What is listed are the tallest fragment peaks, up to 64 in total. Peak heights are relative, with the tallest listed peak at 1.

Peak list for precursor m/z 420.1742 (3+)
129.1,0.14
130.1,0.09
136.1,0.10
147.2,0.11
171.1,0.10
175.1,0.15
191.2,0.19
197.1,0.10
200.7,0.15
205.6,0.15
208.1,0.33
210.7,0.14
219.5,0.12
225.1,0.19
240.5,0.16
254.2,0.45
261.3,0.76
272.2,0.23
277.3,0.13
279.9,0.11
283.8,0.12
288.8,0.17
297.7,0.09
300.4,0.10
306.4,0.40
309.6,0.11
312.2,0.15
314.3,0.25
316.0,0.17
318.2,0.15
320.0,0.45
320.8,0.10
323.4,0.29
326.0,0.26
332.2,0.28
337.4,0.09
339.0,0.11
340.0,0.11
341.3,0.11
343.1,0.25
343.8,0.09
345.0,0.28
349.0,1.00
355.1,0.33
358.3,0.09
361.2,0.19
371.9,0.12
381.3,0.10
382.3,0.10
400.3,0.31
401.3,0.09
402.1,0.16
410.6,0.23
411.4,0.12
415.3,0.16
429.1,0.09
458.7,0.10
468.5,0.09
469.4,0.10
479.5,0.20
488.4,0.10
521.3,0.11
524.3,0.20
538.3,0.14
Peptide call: not identified

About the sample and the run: The sample was taken from Mus musculus. Data were collected on Orbitrap Fusion Lumos. Fragment tolerance: 0.5 m/z.